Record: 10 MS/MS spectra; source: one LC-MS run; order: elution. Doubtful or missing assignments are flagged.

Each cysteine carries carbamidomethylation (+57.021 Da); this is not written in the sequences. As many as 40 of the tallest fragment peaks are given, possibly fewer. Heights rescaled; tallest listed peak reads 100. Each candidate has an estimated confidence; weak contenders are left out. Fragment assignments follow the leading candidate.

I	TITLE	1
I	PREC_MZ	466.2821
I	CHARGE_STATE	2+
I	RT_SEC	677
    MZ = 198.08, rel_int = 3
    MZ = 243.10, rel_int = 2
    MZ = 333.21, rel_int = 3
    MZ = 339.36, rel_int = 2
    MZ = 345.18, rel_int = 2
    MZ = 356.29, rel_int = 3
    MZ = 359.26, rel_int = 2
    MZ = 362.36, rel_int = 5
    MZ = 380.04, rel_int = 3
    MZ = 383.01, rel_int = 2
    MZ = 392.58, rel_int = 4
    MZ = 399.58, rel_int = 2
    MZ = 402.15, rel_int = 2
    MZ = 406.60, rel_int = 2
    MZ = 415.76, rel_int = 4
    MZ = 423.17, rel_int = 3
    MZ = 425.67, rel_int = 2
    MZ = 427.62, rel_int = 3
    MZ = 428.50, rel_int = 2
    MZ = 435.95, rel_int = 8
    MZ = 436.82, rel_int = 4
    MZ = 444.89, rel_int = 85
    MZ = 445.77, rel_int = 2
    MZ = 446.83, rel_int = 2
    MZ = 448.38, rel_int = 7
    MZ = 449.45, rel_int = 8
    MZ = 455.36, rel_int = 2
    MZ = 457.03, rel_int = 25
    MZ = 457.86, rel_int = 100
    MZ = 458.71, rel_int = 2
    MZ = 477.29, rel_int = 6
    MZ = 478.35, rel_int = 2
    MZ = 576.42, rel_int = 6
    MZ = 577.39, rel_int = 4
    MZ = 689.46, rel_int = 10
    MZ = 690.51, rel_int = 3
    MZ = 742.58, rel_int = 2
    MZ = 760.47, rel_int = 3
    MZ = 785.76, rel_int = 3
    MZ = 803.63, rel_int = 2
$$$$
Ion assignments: [(362.36, "y3 +SKK"), (477.29, "y4 +D"), (576.42, "y5 +V"), (689.46, "y6 +I"), (760.47, "y7 +A"), (356.29, "b3 +K[Carbamyl]AI"), (455.36, "b4 +V"), (742.58, "y7-H2O"), (457.03, "precursor-H2O++"), (478.35, "y4 isotope"), (690.51, "y6 isotope")]
Suggested sequence: K[Carbamyl]AIVDSKK 0.65; or [Carbamyl]-KAIVDSKK 0.20
Localization is not certain.

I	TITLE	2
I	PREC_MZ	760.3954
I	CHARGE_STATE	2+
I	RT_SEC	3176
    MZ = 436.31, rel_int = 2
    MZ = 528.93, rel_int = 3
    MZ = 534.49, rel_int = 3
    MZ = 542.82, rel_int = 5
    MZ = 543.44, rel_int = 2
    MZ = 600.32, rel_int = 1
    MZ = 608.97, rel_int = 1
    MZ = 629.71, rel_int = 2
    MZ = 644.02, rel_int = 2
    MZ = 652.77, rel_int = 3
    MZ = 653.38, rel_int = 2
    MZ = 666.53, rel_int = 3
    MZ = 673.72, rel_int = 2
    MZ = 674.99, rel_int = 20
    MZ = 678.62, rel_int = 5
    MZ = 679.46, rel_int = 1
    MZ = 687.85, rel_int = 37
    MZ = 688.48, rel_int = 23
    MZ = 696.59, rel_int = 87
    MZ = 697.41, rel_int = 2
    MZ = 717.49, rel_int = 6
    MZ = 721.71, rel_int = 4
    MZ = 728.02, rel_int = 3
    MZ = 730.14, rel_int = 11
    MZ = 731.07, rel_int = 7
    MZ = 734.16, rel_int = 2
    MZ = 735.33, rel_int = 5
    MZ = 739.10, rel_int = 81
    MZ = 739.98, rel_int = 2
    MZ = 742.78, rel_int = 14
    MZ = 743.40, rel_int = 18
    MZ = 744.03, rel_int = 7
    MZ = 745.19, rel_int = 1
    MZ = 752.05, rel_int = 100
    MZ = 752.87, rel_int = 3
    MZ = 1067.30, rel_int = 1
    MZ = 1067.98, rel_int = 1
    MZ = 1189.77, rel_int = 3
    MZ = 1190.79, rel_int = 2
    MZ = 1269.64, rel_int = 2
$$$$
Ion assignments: [(436.31, "y4"), (735.33, "y7 +GLE"), (1189.77, "y11"), (644.02, "b11++"), (717.49, "y7-H2O"), (1190.79, "y11 isotope")]
Suggested sequence: [Carbamyl]-MRGQIRGLEMASK 0.65

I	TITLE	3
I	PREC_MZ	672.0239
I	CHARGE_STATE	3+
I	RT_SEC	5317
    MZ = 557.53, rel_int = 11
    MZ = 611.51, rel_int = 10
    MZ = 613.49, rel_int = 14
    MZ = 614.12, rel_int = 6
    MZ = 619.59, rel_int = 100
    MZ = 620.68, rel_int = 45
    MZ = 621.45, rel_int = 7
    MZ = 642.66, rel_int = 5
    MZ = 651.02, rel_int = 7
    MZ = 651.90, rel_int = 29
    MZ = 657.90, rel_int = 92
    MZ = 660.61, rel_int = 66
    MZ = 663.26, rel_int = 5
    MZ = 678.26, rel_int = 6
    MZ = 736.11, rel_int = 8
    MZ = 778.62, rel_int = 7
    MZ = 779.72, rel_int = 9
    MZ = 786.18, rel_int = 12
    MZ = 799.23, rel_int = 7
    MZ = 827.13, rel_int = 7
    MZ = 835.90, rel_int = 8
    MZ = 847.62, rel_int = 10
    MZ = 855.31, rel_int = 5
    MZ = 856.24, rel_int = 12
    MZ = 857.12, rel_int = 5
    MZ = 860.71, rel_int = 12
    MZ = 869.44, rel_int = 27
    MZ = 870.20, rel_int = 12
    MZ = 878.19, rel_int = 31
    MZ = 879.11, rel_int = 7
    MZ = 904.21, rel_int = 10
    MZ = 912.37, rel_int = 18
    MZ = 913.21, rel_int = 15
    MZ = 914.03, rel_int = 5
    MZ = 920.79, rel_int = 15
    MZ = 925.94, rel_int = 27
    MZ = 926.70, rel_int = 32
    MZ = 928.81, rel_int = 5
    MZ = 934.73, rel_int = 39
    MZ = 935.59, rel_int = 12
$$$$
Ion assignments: [(786.18, "y14++"), (835.90, "y15++ +V"), (557.53, "y15+++"), (928.81, "y17++ +GE"), (619.59, "y17+++"), (878.19, "b16++"), (934.73, "b17++ +I")]
Suggested sequence: [Carbamyl]-DGEVTDDTRIRAALPTIK 0.70

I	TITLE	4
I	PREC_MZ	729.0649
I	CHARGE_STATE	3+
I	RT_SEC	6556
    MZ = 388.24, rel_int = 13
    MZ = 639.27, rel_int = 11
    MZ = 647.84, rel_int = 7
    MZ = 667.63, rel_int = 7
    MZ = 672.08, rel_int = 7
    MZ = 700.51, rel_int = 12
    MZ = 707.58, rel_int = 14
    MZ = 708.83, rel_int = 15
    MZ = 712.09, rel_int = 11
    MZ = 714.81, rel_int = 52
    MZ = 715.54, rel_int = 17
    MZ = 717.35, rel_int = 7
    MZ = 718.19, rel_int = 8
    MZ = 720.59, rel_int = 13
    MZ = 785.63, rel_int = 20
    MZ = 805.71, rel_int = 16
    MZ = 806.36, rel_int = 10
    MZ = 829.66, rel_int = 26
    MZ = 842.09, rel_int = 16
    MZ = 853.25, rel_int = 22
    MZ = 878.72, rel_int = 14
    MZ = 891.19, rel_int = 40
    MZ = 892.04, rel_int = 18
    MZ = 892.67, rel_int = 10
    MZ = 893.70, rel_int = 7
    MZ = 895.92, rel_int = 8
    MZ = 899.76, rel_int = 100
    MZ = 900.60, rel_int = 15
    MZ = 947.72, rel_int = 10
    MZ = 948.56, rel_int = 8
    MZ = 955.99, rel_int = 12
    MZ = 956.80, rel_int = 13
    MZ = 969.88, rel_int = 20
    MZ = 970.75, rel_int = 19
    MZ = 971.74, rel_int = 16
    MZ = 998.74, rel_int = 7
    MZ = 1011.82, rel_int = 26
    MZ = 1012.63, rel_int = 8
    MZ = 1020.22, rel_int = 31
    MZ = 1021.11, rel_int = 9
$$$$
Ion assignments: [(388.24, "y3 +LQK"), (853.25, "b6"), (647.84, "b10++"), (785.63, "b12++ +YI"), (842.09, "b13++ +I"), (899.76, "b14++ +D"), (955.99, "b15++ +L"), (1020.22, "b16++ +Q")]
Suggested sequence: [Carbamyl]-RYIFTERNGIYIIDLQK 0.30

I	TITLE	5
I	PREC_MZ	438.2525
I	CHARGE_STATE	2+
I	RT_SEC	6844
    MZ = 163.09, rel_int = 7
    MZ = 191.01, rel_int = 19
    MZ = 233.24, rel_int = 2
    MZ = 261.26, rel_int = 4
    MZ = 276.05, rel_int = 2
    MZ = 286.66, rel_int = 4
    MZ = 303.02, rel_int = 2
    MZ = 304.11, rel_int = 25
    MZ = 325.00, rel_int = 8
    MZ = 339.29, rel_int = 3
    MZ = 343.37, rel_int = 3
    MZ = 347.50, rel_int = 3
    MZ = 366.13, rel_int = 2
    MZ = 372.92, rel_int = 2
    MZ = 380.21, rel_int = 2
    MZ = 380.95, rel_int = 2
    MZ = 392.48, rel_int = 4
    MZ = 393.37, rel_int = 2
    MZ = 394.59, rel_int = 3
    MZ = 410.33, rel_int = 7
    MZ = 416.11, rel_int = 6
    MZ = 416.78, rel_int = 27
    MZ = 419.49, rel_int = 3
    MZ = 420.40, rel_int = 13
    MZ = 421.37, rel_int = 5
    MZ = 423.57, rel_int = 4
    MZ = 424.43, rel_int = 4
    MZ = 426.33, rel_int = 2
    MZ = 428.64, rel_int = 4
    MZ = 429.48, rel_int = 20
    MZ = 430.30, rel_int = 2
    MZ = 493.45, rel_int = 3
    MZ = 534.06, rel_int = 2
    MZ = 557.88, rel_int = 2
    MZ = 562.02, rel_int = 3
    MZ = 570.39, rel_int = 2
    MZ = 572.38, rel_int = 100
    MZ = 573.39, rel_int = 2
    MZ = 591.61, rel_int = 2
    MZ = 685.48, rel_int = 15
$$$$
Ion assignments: nothing assigned
Suggested sequence: no peptide assigned

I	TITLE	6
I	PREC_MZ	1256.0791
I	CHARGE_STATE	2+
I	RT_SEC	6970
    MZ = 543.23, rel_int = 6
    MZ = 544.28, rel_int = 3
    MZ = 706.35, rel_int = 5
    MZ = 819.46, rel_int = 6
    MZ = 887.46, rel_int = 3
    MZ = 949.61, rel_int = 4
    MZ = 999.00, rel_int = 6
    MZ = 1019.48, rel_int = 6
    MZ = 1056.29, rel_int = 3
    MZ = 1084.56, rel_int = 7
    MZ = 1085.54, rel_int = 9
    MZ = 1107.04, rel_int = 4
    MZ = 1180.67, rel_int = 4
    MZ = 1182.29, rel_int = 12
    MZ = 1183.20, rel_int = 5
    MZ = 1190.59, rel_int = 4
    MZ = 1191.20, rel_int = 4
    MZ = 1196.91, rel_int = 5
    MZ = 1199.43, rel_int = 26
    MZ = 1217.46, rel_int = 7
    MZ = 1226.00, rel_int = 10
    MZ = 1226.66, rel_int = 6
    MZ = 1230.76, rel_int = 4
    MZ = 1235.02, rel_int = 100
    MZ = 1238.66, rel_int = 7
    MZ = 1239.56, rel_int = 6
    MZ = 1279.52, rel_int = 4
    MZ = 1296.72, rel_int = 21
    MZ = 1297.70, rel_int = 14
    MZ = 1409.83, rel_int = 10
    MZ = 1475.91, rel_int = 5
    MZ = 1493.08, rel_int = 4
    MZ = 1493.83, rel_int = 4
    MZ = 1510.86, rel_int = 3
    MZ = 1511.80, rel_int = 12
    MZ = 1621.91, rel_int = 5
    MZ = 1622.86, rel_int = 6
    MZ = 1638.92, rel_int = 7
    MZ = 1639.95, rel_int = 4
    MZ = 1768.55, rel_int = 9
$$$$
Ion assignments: [(543.23, "y4"), (706.35, "y5 +Y"), (819.46, "y6 +L"), (1019.48, "y8 +AE"), (1182.29, "y9 +Y"), (1296.72, "y10 +N"), (1409.83, "y11 +I"), (1510.86, "y12 +T"), (1638.92, "y13 +Q"), (1056.29, "y17++"), (1199.43, "y20++ +GQT"), (1279.52, "y10-NH3"), (1493.83, "y12-NH3"), (1621.91, "y13-NH3"), (1084.56, "b10-H2O"), (1085.54, "b10-NH3"), (1183.20, "y9 isotope"), (1297.70, "y10 isotope"), (1622.86, "y13-NH3 isotope"), (1639.95, "y13 isotope")]
Suggested sequence: [Carbamyl]-AGQTDDLEQTINYAELYHVCK 0.80

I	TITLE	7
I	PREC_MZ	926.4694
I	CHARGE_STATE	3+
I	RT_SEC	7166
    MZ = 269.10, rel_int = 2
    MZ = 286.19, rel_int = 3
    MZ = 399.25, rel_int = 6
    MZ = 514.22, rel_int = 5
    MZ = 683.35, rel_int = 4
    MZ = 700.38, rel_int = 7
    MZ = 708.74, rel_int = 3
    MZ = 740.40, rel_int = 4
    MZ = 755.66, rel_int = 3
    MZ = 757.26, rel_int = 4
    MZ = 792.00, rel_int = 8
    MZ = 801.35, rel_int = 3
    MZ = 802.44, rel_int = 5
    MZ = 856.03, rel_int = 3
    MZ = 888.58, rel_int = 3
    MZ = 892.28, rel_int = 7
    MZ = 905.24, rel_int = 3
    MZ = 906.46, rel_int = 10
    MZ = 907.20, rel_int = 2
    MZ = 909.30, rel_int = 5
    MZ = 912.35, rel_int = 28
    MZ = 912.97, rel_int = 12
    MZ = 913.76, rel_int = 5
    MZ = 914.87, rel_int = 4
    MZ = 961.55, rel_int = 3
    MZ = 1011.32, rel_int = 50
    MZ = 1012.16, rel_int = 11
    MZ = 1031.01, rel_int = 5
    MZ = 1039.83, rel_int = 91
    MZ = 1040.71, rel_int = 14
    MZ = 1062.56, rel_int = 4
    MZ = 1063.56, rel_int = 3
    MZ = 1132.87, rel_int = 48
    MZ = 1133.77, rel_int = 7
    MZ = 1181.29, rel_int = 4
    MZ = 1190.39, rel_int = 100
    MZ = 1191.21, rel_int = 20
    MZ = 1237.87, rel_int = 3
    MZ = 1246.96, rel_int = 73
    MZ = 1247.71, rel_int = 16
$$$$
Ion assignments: [(792.00, "y13++"), (856.03, "y14++ +Q"), (912.97, "y15++ +N"), (1011.32, "y17++ +PV"), (1039.83, "y18++ +G"), (1132.87, "y19++ +W"), (755.66, "y19+++"), (1190.39, "y20++ +D"), (1246.96, "y21++ +I"), (286.19, "b2 +[Carbamyl]-NK"), (399.25, "b3 +I"), (514.22, "b4 +D"), (700.38, "b5 +W"), (757.26, "b6 +G"), (269.10, "b2-NH3"), (683.35, "b5-NH3"), (740.40, "b6-NH3"), (802.44, "b14-H2O++")]
Suggested sequence: [Carbamyl]-NKIDWGPVNQPISEEAFERLYTK 0.25; or NK[Carbamyl]IDWGPVNQPISEEAFERLYTK 0.15
Localization is not certain.

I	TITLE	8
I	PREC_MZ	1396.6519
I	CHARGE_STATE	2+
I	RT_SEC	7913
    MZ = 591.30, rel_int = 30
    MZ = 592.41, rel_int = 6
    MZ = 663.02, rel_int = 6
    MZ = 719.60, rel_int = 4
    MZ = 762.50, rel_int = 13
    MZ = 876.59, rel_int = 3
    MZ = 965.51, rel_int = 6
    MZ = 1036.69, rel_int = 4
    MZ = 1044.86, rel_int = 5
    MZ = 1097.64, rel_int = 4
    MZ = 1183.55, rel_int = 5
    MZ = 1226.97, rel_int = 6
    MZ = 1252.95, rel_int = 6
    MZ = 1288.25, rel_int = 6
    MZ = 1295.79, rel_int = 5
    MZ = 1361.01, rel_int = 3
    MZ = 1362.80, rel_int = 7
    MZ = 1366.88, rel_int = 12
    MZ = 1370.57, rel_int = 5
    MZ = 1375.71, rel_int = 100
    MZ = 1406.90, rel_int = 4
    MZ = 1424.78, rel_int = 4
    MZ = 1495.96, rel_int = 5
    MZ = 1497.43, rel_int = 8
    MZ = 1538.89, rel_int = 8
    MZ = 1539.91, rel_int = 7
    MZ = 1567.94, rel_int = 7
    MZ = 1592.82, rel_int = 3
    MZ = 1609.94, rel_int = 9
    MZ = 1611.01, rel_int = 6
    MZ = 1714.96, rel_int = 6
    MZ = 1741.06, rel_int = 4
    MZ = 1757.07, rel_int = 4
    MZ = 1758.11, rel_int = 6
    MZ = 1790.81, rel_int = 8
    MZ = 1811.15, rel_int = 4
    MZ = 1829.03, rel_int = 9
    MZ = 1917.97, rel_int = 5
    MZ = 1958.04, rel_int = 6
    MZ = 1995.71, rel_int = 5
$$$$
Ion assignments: [(762.50, "y6"), (1295.79, "y10"), (1538.89, "y12 +DQ"), (1609.94, "y13 +A"), (1757.07, "y14 +F"), (591.30, "b5"), (965.51, "b9"), (1183.55, "b11 +AF"), (1917.97, "b17"), (1406.90, "y11-NH3"), (1592.82, "y13-NH3"), (592.41, "b5 isotope"), (1539.91, "y12 isotope"), (1611.01, "y13 isotope")]
Suggested sequence: SMWEGASSEAFADQYEQLK[Carbamyl]PSFIK 0.40

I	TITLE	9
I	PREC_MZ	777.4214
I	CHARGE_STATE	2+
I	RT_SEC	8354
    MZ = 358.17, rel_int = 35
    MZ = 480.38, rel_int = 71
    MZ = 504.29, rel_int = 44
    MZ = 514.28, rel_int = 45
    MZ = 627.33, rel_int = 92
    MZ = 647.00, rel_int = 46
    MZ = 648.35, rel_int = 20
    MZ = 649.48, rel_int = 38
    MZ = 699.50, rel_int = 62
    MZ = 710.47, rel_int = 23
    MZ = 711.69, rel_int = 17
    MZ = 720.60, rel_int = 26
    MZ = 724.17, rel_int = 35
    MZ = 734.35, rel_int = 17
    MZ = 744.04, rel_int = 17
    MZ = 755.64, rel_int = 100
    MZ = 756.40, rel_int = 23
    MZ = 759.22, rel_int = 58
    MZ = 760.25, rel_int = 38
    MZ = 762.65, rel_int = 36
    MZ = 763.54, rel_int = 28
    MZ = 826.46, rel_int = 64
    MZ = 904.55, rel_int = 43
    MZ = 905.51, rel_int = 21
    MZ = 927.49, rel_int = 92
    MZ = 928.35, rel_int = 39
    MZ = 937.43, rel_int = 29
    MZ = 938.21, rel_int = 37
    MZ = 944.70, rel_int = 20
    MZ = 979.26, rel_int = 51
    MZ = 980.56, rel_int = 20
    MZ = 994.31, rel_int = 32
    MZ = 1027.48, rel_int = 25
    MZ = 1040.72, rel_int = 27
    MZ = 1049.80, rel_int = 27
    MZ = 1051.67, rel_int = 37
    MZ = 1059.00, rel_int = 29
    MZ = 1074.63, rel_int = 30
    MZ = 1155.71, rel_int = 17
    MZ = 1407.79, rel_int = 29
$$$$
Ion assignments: [(480.38, "y4"), (755.64, "y6 +QF"), (826.46, "y7 +A"), (927.49, "y8 +T"), (1040.72, "y9 +I"), (1155.71, "y10 +D"), (699.50, "y12++ +IE"), (514.28, "b4"), (1074.63, "b9"), (1407.79, "b12 +PHV"), (710.47, "b6-H2O"), (627.33, "b5 or y5"), (928.35, "y8 isotope")]
Suggested sequence: [Carbamyl]-IIEDITAQFPHVK 0.80

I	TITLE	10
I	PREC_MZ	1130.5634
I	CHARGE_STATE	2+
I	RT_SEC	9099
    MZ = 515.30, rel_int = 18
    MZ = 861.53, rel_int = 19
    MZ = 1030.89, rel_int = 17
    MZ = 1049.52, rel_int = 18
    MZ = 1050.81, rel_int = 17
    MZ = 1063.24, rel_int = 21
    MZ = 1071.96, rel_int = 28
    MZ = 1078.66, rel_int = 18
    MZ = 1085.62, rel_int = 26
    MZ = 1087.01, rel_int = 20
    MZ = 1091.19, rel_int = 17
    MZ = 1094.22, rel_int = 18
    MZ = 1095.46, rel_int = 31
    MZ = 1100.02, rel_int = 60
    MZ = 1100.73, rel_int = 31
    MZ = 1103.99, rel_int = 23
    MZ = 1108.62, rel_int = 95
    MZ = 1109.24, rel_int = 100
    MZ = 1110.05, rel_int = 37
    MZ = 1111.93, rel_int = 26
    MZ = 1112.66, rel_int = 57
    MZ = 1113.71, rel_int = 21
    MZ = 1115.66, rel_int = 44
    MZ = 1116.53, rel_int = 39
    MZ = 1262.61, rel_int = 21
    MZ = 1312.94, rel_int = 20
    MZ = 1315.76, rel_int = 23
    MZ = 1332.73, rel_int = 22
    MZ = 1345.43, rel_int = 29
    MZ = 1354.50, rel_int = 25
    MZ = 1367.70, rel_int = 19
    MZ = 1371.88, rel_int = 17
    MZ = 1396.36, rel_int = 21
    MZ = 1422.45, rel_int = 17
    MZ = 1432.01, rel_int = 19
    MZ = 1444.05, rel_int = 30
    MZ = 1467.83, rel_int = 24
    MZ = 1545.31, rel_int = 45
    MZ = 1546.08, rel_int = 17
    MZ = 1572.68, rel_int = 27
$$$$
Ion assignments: [(1111.93, "y9"), (1312.94, "y11 +SN"), (1444.05, "y12 +M"), (1262.61, "b12")]
Suggested sequence: DDTVVSTVMSNLGFYKALEK[Carbamyl] 0.35

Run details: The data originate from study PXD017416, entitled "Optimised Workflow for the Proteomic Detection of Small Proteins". This sample is of Bacillus subtilis subsp. subtilis str. 168 origin. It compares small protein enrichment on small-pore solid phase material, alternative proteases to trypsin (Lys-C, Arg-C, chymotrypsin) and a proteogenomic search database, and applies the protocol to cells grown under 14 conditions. Sample details: strain: 168 trp+; material: cells; extract: Lys-C digest; method: LTQ Orbitrap Elite, CID. Peptides were generated by digestion with trypsin. These are CID spectra. The fragment scans are low resolution (about ±0.5 m/z).